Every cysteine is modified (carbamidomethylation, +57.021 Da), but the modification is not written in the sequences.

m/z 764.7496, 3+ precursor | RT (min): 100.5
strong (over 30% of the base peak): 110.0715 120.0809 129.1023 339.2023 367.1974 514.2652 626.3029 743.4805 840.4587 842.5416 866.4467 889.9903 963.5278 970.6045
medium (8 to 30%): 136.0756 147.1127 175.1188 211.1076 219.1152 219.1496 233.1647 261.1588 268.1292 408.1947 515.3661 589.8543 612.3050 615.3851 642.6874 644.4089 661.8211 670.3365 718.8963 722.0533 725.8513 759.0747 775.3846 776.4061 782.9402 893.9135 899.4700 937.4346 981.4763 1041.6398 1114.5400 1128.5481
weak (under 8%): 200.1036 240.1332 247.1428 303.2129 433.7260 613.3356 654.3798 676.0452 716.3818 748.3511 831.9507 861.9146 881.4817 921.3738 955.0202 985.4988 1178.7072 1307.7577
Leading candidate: IN[-17.0265]GVFVDKEEHAQVVELVRK 70%
Precursor neutral mass: 2291.227 Da
Peak annotations: 110.0715 [Imm-H], 120.0809 [Imm-F], 129.1023 [y1-H2O], 147.1127 [y1], 200.1036 [int AQ], 211.1076 [b2], 219.1496 [int VF-CO], 240.1332 [a3], 247.1428 [int VF], 268.1292 [b3], 303.2129 [y2], 339.2023 [a4], 367.1974 [b4], 514.2652 [b5], 515.3661 [y4], 589.8543 [y10++], 613.3356 [b6], 626.3029 [b11++], 644.4089 [y5], 654.3798 [y11++], 661.8211 [b12++], 718.8963 [y12++], 725.8513 [b13++], 743.4805 [y6], 759.0747 [p-NH3+++], 775.3846 [b14++], 782.9402 [y13++], 831.9507 [y14-NH3++], 840.4587 [y14++], 842.5416 [y7], 881.4817 [y15-NH3++], 889.9903 [y15++], 955.0202 [y16-NH3++], 963.5278 [y16++], 970.6045 [y8], 985.4988 [b9], 1041.6398 [y9], 1114.5400 [b10], 1178.7072 [y10]

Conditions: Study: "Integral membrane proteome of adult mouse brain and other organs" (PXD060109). Organism of origin: Mus musculus. Experimental condition: genotype: wild type; material: kidney; extract: integral membrane fraction (carbonate-extracted); time: adult. Peptides were produced with trypsin as the protease.